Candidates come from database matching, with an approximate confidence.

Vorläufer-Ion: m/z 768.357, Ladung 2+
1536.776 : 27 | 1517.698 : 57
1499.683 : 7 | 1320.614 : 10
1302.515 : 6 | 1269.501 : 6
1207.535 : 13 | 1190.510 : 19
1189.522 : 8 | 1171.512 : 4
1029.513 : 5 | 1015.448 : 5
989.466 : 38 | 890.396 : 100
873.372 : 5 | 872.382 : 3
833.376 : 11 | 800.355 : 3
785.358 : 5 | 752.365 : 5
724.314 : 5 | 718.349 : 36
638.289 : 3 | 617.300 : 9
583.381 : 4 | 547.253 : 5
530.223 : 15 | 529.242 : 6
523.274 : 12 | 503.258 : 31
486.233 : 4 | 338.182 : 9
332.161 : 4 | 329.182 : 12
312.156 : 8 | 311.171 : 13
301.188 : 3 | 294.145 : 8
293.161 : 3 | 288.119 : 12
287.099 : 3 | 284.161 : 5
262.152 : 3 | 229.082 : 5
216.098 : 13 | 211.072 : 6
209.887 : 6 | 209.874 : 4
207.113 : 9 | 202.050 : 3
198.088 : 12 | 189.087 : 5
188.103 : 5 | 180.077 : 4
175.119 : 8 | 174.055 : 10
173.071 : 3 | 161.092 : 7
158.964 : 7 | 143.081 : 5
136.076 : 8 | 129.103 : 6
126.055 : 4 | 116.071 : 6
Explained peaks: y9 890.396, y10 989.466, y7 718.349, y5 503.258, y11-NH3 1190.510, b4-NH3 530.223, y11 1207.535, b2 216.098, b3-H2O 311.171, b2-H2O 198.088, b3 329.182, y8 833.376, y12 1320.614, y6 617.300, y11-H2O 1189.522, y1 175.119, b3-NH3 312.156, b4-H2O 529.242, b9-H2O 1015.448, a2 188.103, y9-NH3 873.372, b4 547.253, y5-NH3 486.233, y3-NH3 332.161, y2 262.152, a3 301.188, y9-H2O 872.382, b7-H2O 800.355
ID: QSIW[+31.9898]VGDTNPGSSR
P(correct): 90%
Also possible: none close
Modified residues: dioxidation on W4 | Calculated monoisotopic mass: 1534.7012 Da | Share of listed intensity explained: 59% | Bonds covered: 10 of 13 | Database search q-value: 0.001 | Taxon: Nitrososphaera viennensis | Order not fixed by the main ion series: Q1-S2, P10-S12

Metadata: Derived from Nitrososphaera viennensis EN76. Sample conditions: strain: EN76; material: membrane fraction; medium: freshwater medium with ammonium chloride and pyruvate; setting: continuous bioreactor culture; extract: n-dodecyl-beta-D-maltoside solubilised membrane proteins, gel bands. Enzyme used for proteolysis: trypsin. Data acquired on Q Exactive HF. Note that fragments of known charge are reported as if singly charged.